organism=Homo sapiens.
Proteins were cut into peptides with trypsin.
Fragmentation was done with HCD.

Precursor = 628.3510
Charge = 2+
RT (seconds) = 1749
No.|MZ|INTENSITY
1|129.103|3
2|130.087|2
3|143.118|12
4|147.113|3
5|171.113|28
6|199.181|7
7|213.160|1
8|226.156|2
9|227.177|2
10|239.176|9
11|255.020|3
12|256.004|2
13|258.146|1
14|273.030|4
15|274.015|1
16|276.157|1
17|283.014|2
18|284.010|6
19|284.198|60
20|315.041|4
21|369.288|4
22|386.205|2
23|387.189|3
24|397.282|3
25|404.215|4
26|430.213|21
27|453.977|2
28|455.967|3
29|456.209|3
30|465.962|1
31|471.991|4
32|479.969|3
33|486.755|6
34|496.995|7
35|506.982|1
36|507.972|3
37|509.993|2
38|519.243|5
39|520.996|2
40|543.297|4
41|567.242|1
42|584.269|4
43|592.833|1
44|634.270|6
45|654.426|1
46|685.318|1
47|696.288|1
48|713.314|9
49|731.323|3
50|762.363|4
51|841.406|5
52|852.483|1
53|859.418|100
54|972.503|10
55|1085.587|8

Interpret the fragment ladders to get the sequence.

The precursor sits at m/z 628.3510 with charge 2+, so the neutral mass is 1254.687 Da.

y ions: C-terminus first, starting mass water plus a proton (19.018):
y1 147.113: +128.095 = K
y2 276.157: +129.044 = E
y3 404.215: +128.058 = Q
y4 519.243: +115.028 = D
y5 634.270: +115.027 = D
y6 762.363: +128.093 = K
y7 859.418: +97.055 = P
y8 972.503: +113.085 = L/I
y9 1085.587: +113.084 = L/I
Remaining mass between the last y ion and MH+: 170.11 = perhaps A + V, or G + L/I (order unknown)

Starting from a proton (1.007), the b series reads from the N-terminus:
b2 171.113: +170.106 = perhaps A + V, or G + L/I (order unknown)
b3 284.198: +113.085 = L/I
b4 397.282: +113.084 = L/I
b(n) 852.483: +455.201 = a gap of unknown composition
What remains between the final b ion and the whole peptide (MH+, less water)? 385.20 = a gap of unknown composition

Sequence with mass gaps: [gap 170.106]LLPKDDQEK. Any L could be I.

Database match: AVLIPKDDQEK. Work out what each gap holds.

170.106 = AV (calculated 170.106)
The peptide's calculated mass is 1254.682 Da.

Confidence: 99%
Peak annotations: 129.103 is y1-18 | 130.087 is y1-17 | 143.118 is a2 | 147.113 is y1 | 171.113 is b2 | 199.181 is int LI-28 | 213.160 is int VL | 226.156 is int PK | 227.177 is int LI | 258.146 is y2-18 | 276.157 is y2 | 284.198 is b3 | 369.288 is a4 | 386.205 is y3-18 | 387.189 is y3-17 | 397.282 is b4 | 404.215 is y3 | 430.213 is y7^2+ | 456.209 is int PKDD | 486.755 is y8^2+ | 519.243 is y4 | 543.297 is y9^2+ | 584.269 is int PKDDQ | 592.833 is y10^2+ | 634.270 is y5 | 713.314 is int PKDDQE | 762.363 is y6 | 841.406 is y7-18 | 852.483 is b8 | 859.418 is y7 | 972.503 is y8 | 1085.587 is y9